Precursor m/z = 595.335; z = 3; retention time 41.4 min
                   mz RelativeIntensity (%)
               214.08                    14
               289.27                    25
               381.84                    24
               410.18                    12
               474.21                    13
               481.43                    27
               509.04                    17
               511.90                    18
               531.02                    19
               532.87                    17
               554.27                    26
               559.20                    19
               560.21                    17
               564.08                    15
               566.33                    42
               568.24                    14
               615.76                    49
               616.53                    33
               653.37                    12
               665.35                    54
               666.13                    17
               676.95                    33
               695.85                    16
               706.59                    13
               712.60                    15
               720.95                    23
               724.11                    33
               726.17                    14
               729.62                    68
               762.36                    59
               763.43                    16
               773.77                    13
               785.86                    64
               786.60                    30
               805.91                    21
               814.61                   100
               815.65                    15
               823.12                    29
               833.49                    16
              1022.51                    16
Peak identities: 814.61 y16++, 729.62 y14++, 785.86 y15++, 762.36 y7, 665.35 y6 or y13++, 615.76 y12++, 566.33 y11++, 481.43 y9++, 554.27 b5, 289.27 y2, 381.84 y7++, 531.02 y10++, 511.90 b10++, 763.43 y7 13C, 833.49 y8, 1022.51 b10, 214.08 b2, 653.37 b6
Possible identities:
- [Carbamidomethyl]-VGLQVVAVKAPGFGDNR (0.80)
Neutral mass: 1782.983 Da

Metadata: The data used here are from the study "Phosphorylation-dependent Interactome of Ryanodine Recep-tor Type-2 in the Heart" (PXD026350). The biological material was derived from Mus musculus. Protein digestion was performed with trypsin. Tandem mass spectra were obtained on LTQ Orbitrap Discovery by means of CID fragmentation. Low-resolution MS/MS; allow 0.5 m/z on fragment masses.